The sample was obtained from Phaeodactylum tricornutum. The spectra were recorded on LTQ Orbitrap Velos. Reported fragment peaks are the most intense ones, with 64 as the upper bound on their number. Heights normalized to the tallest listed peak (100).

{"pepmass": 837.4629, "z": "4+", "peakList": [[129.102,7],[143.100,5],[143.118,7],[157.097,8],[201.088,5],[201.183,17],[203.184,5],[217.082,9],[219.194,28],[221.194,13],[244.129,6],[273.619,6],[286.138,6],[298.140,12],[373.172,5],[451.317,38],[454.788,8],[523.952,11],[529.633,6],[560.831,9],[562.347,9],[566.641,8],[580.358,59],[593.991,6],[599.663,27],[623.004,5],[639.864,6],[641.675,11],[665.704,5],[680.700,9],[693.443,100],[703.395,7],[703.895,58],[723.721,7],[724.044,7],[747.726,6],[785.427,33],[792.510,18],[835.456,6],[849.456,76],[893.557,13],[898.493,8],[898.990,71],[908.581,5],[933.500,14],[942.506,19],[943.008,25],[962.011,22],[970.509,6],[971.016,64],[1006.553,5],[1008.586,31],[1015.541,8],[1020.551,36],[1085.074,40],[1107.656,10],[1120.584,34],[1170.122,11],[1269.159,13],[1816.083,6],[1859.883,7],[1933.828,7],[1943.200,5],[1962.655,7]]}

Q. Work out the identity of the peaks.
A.
| m/z | ion |
|---|---|
| 451.317 | y1 |
| 580.358 | y2 |
| 693.443 | y3 |
| 792.510 | y4 |
| 893.557 | y5 |
| 1008.586 | y6 |
| 1107.656 | y7 |
| 908.581 | b4 |
| 454.788 | b4²⁺ |
| 560.831 | b6²⁺ |
| 639.864 | b8²⁺ |
| 703.895 | b9²⁺ |
| 785.427 | b10²⁺ |
| 849.456 | b11²⁺ |
| 898.990 | b12²⁺ |
| 942.506 | b13²⁺ |
| 971.016 | b14²⁺ |
| 1020.551 | b15²⁺ |
| 1085.074 | b16²⁺ |
| 1120.584 | b17²⁺ |
| 1170.122 | b18²⁺ |
| 562.347 | y2-H2O |
| 933.500 | b13-H2O²⁺ |
| 962.011 | b14-H2O²⁺ |
| 1269.159 | b20-H2O²⁺ |
| 129.102 | int GV-CO |
| 157.097 | int GV |
| 201.088 | int EA |
| 217.082 | int DT |
| 244.129 | int VSG |
| 286.138 | int GVE |
| 373.172 | int SGVE |
| 943.008 | b13²⁺+i |

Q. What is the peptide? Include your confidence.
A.
#1 [iTRAQ8plex]-GGGK[iTRAQ8plex]PDSAQYQVSGVEAVDTVLEK[iTRAQ8plex] - firm

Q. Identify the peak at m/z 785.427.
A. The ion b10²⁺ gives the peak at m/z 785.427; it corresponds to the first 10 residues (GGGKPDSAQY), charge 2+.